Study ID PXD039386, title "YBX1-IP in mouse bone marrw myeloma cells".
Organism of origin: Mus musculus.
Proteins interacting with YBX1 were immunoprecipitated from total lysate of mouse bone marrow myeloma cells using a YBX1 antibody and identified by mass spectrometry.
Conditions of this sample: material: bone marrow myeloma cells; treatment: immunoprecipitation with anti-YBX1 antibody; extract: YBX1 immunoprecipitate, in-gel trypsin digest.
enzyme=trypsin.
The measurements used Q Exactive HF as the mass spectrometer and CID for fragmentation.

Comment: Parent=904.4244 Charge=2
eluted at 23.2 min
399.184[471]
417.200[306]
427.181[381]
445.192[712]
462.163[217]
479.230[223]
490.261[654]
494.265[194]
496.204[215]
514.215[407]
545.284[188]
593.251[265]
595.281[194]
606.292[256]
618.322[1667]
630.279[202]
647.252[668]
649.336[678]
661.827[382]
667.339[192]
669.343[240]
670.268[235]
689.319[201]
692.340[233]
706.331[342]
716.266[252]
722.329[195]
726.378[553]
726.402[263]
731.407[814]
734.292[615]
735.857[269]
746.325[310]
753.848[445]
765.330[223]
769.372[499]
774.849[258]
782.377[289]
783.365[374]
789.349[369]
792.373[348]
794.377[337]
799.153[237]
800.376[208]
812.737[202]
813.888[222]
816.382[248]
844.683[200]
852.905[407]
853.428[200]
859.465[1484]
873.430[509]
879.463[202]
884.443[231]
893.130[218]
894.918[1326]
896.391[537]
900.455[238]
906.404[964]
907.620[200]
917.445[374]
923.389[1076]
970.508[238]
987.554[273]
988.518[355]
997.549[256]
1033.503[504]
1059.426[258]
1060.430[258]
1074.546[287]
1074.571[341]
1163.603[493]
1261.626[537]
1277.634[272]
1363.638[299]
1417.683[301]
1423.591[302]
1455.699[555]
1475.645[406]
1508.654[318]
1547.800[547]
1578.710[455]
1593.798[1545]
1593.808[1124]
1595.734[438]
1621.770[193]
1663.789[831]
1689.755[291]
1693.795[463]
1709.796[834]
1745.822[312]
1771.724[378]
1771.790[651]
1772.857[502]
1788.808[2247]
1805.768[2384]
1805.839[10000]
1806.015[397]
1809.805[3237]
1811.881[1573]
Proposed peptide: EDSLSDSSQQLQDSLR (0.99)
Chemical formula: C71H118N22O33
Error: +6.1 ppm
Bond coverage: 9 of 15
Source protein: ELKS/Rab6-interacting/CAST family member 1 (Erc1, Q99MI1)
Organism: Mus musculus
Observed mass: 1806.834 Da
Peak labels: a(4) (417.200), b(4)-H2O (427.181), b(4) (445.192), y(4) (490.261), y(8)^2+ (494.265), b(5)-H2O (514.215), y(5) (618.322), b(6) (647.252), b(7)-H2O (716.266), y(6) (731.407), b(7) (734.292), y(14)^2+ (782.377), y(7) (859.465), y(8)-NH3 (970.508), b(10)-H2O (1059.426), b(10)-H2O isotope (1060.430), y(9) (1074.546), y(12) (1363.638)